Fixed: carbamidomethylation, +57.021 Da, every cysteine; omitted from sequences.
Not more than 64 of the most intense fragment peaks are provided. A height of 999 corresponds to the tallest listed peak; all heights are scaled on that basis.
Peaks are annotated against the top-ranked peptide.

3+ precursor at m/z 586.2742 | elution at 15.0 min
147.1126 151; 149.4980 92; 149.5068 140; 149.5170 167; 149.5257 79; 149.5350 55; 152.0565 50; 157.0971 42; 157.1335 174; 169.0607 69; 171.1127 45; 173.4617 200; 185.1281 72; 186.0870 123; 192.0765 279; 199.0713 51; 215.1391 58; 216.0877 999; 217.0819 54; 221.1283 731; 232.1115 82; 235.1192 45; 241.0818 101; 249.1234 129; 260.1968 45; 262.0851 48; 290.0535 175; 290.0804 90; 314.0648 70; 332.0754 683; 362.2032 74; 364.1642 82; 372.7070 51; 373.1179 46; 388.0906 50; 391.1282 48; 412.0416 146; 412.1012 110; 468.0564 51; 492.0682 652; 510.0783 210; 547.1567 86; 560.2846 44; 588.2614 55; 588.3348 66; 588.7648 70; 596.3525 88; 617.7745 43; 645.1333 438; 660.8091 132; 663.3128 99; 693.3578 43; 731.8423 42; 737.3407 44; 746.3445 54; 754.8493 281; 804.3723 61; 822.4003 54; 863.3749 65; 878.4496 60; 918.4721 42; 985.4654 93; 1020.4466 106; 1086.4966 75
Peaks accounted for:
y1: 147.1126
y3: 364.1642
y5: 560.2846
y13: 1086.4966
y15²⁺: 660.8091
y17²⁺: 754.8493
b2: 249.1234
a2: 221.1283
Top candidate: TFSTPHGGGGPGSGPVGCK, highly likely, 90%
Modifications: only the fixed ones | Formula: C74H113N23O25S | Precursor error: +0.5 ppm | Explained intensity: 19% | Cleavages seen: 6 of 18 | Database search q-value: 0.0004

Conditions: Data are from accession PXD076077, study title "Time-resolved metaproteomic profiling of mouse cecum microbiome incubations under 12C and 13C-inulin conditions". Mouse cecal microbial communities were incubated anaerobically in diluted medium with inulin, either unlabeled or uniformly 13C-labeled, to trace substrate assimilation into proteins by proteomic stable isotope probing. Samples were taken over a 24-hour time course (0–24 h) with biological replicates and analysed by label-free metaproteomics. Proteins were digested with trypsin. Instrument = Orbitrap Fusion; fragmentation = HCD.